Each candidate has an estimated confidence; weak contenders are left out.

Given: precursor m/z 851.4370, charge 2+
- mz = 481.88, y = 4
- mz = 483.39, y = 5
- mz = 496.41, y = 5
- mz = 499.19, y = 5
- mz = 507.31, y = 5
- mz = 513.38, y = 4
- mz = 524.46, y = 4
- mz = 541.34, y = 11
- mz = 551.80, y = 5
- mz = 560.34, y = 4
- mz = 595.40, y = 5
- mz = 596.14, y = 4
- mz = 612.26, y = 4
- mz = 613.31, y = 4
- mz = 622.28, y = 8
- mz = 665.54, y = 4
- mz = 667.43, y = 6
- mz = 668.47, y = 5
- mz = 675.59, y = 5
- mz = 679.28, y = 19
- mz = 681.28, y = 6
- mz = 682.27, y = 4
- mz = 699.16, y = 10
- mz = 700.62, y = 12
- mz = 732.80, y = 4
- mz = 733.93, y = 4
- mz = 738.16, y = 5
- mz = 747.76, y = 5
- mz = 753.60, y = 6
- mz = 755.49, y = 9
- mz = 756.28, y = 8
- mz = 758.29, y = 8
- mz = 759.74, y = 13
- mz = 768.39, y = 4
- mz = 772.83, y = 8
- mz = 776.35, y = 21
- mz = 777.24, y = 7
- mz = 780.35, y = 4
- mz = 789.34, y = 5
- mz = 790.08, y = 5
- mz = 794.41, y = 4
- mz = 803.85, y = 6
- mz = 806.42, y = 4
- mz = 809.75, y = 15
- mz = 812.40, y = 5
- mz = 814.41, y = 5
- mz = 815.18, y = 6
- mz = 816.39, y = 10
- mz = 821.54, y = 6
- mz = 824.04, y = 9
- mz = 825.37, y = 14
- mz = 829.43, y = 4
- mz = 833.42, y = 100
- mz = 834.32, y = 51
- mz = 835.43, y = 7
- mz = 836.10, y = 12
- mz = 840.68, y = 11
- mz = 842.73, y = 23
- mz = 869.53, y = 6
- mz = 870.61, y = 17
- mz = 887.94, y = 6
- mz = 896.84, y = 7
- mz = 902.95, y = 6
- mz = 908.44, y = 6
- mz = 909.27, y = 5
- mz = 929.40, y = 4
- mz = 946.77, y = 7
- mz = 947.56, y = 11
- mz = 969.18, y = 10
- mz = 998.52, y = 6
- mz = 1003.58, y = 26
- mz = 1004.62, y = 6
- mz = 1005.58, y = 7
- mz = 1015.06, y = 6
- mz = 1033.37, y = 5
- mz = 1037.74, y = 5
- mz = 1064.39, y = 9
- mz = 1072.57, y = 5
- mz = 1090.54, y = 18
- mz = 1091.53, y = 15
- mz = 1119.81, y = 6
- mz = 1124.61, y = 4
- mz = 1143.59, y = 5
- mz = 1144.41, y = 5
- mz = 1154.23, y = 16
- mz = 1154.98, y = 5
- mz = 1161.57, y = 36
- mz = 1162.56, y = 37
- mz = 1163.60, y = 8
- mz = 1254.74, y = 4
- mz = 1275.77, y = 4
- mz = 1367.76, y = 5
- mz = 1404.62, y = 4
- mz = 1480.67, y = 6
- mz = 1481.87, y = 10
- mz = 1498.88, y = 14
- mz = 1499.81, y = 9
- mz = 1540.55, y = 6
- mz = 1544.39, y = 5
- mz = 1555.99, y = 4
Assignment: ALNEIASGLGTDQDLGK
Certainty: 0.99
Modifications: none
Molecular formula: C71H120N20O28
Theoretical neutral mass: 1700.8581 Da
Precursor error: +0.8 ppm
Explained intensity: 44%
Backbone bonds with an ion: 7 of 16
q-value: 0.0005
Precursor neutral mass: 1700.859 Da
Residues whose order the peaks leave open: A1-I5, G8-L9, T11-D12, Q13-L15, G16-K17
Peaks accounted for: 560.34 [y5+]; 776.35 [y7+]; 833.42 [y8+]; 1003.58 [y10+]; 1090.54 [y11+]; 1161.57 [y12+]; 541.34 [b5+]; 612.26 [b6+]; 869.53 [b9+]; 1498.88 [b15+]; 758.29 [y7-H2O+]; 1072.57 [y11-H2O+]; 1143.59 [y12-H2O+]; 595.40 [b6-NH3+]; 681.28 [b7-H2O+]; 908.44 [b10-H2O+]; 1124.61 [b12-H2O+]; 1480.67 [b15-H2O+]; 513.38 [a5+]; 816.39 [y8-NH3+ or y16++]; 842.73 [precursor-H2O++]; 777.24 [y7+ 13C]; 834.32 [y8+ 13C]; 909.27 [b10-H2O+ 13C]; 1004.62 [y10+ 13C]; 1091.53 [y11+ 13C]; 1499.81 [b15+ 13C]

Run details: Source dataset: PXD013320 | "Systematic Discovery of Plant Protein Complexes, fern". Sample source (organism): Ceratopteris richardii. The sample: run type: fraction series; material: frond extract; extract: native extract, size exclusion chromatography. Enzymatic digestion was performed using trypsin. Spectrometer: Orbitrap Fusion. Fragment tolerance: 0.5 m/z.